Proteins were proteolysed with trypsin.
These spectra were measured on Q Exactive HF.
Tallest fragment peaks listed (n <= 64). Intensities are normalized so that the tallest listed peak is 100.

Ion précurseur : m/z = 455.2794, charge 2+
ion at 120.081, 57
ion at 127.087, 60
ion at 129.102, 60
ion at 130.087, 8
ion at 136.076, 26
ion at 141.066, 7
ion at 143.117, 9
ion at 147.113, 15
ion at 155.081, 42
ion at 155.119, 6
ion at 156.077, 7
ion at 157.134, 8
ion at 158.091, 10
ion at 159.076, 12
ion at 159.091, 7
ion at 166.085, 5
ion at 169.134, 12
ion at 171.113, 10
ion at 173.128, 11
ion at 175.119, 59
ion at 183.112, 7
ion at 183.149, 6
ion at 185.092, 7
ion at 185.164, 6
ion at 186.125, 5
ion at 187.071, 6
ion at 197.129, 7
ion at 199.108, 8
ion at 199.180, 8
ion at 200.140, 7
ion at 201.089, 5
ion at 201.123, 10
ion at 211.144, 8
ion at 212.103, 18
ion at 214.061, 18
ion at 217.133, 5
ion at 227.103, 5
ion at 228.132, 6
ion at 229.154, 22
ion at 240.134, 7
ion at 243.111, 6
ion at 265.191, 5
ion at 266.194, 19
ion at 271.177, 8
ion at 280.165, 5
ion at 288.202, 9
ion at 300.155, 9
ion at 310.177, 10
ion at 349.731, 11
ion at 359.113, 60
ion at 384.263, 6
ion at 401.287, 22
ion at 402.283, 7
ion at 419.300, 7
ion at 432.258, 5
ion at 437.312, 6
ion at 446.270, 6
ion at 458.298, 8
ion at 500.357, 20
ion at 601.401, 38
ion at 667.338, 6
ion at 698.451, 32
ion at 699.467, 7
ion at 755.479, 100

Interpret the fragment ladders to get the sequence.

The 2+ precursor at m/z 455.2794 corresponds to a neutral mass of 908.544 Da.

The y ladder begins at 19.018 (water plus a proton) and is read from the C-terminus:
y1 175.119: +156.101 = R
y2 288.202: +113.083 = L/I
y3 401.287: +113.085 = L/I
y4 500.357: +99.070 = V
y5 601.401: +101.044 = T
y6 698.451: +97.050 = P
y7 755.479: +57.028 = G
Gap between the last y ion and the whole peptide (MH+): 154.07 = possibly G + P

b series | from N-terminus | start H+ (1.007):
b2 155.081: +154.074 = possibly G + P
b3 212.103: +57.022 = G

These steps get as far as [154.074]GPTVLLR, leaving the gaps open. L = Leu or Ile.

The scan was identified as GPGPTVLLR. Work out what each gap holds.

GP accounts for the 154.074 gap (calc. 154.074).
Whole peptide: calculated 908.544 Da, measured 908.544.

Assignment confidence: confident
Identified fragments:
m/z 127.09: a2
m/z 155.08: b2
m/z 158.09: y1-NH3
m/z 171.11: internal-PT-CO
m/z 173.13: internal-TV-CO
m/z 175.12: y1
m/z 183.11: internal-TV-H2O
m/z 199.11: internal-PT
m/z 201.12: internal-TV
m/z 212.10: b3
m/z 271.18: y2-NH3
m/z 288.20: y2
m/z 349.73: y6++
m/z 384.26: y3-NH3
m/z 401.29: y3
m/z 446.27: precursor-H2O++
m/z 500.36: y4
m/z 601.40: y5
m/z 698.45: y6
m/z 755.48: y7